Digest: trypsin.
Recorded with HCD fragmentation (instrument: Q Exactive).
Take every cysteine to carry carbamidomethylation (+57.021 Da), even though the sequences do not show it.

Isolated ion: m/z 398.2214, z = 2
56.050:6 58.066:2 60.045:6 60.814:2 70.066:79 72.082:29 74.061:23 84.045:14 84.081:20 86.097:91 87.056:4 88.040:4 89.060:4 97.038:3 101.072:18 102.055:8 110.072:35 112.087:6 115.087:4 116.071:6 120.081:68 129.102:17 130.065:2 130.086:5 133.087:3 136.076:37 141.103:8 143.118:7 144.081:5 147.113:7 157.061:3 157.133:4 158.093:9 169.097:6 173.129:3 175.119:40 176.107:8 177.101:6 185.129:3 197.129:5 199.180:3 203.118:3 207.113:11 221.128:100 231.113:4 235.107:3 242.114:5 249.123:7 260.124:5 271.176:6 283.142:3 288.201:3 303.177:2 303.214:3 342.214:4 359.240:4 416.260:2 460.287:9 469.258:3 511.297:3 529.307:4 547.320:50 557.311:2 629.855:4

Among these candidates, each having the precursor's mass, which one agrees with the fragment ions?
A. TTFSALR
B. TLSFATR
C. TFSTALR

Option C. Tally of matched b and y ions: 3 for A, 1 for B and 6 for C.

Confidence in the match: confident, 99%
Annotation:
221.128,a2+
86.097,imm(L/I)
120.081,imm(F)
547.320,y5+
175.119,y1+
74.061,a1+
207.113,FS-CO internal
158.093,y1-NH3+
460.287,y4+
249.123,b2+
271.176,y2-NH3+
112.087,imm(R-NH3)
60.045,imm(S)
242.114,STA-H2O internal
260.124,STA internal
359.240,y3+
231.113,b2-H2O+
342.214,y3-NH3+
157.133,AL-CO internal
529.307,y5-H2O+
288.201,y2+
235.107,FS internal
185.129,AL internal